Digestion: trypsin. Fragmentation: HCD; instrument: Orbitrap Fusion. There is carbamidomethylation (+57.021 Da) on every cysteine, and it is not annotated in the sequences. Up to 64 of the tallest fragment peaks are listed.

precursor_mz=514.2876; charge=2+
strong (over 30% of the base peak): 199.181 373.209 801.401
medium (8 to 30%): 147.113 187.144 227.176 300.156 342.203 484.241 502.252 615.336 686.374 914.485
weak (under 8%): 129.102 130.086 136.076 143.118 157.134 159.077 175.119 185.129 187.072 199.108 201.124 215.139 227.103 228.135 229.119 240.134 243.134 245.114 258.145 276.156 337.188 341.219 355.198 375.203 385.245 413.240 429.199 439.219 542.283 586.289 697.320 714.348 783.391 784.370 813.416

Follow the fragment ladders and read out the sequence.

The precursor m/z of 514.2876 at charge 2+ translates to a neutral mass of 1026.561 Da.

y series | from C-terminus | start H2O + H+ (19.018):
y1 147.113: +128.095 = K
y2 276.156: +129.043 = E
y3 373.209: +97.053 = P
y4 502.252: +129.043 = E
y5 615.336: +113.084 = L/I
y6 686.374: +71.038 = A
y7 801.401: +115.027 = D
y8 914.485: +113.084 = L/I
From the end of the y ladder to the whole peptide (MH+): 113.08 = L/I

From a start of one proton (1.007), the b ions read from the N-terminal end:
b2 227.176: +226.169 = a mass that would fit L/I + L/I
b3 342.203: +115.027 = D
b4 413.240: +71.037 = A

Peptide: LLDALEPEK | calculated mass: 1026.560 Da. These steps cannot tell L from I.

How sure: 99%
Peak labels:
* 129.102 = y1-H2O
* 130.086 = y1-NH3
* 147.113 = y1
* 157.134 = internal AL-CO
* 159.077 = internal DA-CO
* 185.129 = internal AL
* 187.072 = internal DA
* 199.108 = internal EP-CO
* 199.181 = a2
* 201.124 = internal LD-CO
* 215.139 = internal LE-CO
* 227.103 = internal EP
* 227.176 = b2
* 229.119 = internal LD
* 243.134 = internal LE
* 258.145 = y2-H2O
* 276.156 = y2
* 300.156 = internal LDA
* 342.203 = b3
* 355.198 = y3-H2O
* 373.209 = y3
* 385.245 = a4
* 413.240 = b4
* 429.199 = internal DALE
* 484.241 = y4-H2O
* 502.252 = y4
* 615.336 = y5
* 686.374 = y6
* 783.391 = y7-H2O
* 784.370 = y7-NH3
* 801.401 = y7
* 914.485 = y8